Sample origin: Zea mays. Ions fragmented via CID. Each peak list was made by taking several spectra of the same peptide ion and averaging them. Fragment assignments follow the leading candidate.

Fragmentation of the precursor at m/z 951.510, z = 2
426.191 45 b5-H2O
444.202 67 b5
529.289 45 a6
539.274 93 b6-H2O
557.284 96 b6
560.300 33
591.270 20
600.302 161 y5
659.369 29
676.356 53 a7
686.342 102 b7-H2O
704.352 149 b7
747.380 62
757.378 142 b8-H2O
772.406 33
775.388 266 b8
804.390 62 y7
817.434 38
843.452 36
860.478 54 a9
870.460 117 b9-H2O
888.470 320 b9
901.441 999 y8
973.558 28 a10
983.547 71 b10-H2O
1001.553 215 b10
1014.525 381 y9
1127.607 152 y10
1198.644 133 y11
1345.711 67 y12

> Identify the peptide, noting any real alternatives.
AGTVDLFAILPGFPDNVR (prob. 99%)

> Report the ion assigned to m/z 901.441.
That peak, m/z 901.441, is y8: the last 8 residues (PGFPDNVR), charge 1+.

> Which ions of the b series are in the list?
b5, b6, b7, b8, b9 and b10.

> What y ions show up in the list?
y5, y7, y8, y9, y10, y11 and y12.